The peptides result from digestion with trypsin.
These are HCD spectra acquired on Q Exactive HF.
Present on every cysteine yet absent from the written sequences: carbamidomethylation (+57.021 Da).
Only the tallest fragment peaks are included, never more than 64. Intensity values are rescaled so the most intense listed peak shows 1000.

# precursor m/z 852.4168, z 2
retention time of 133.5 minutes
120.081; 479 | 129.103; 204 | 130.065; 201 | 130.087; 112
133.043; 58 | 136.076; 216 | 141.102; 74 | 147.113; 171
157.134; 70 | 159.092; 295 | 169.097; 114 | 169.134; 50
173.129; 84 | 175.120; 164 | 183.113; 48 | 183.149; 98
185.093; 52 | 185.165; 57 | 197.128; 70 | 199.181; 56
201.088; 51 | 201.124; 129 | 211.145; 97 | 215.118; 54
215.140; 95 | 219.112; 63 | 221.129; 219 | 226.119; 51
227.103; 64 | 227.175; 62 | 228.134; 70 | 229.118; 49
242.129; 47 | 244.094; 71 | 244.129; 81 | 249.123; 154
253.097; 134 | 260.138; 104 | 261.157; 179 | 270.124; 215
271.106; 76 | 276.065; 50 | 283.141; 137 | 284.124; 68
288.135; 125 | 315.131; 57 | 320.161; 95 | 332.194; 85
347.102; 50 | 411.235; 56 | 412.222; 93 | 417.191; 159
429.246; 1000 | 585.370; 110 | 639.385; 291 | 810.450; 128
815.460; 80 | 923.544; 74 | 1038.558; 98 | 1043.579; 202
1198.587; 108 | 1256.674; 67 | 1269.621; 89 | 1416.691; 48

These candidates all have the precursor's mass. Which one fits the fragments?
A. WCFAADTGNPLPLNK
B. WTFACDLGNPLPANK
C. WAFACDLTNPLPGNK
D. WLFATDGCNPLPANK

It is B, WTFACDLGNPLPANK.

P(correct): 0.99
Labelled peaks:
y(1): 147.113
y(2): 261.157
y(3): 332.194
y(4): 429.246
y(6): 639.385
y(8): 810.450
y(10): 1038.558
y(11): 1198.587
y(12): 1269.621
y(13): 1416.691
b(2): 288.135
y(1)-H2O: 129.103
y(1)-NH3: 130.087
y(2)-NH3: 244.129
y(4)-H2O: 411.235
y(4)-NH3: 412.222
b(2)-H2O: 270.124
b(3)-H2O: 417.191
a(2): 260.138
int(PA-CO): 141.102
int(PA): 169.097
int(PL-CO): 183.149
int(DL-CO): 201.124
int(PL): 211.145
int(FA): 219.112
int(DL): 229.118
int(CD): 276.065
int(PAN): 283.141
int(ACD): 347.102
imm(F): 120.081
imm(C(cam)): 133.043
imm(W): 159.092
Probable co-eluting peptide: TFAENVDLTEPILSR (2+, m/z 852.95): y(1) 175.120, b(2) 249.123, b(3) 320.161, y(5) 585.370, y(7) 815.460, y(9) 1043.579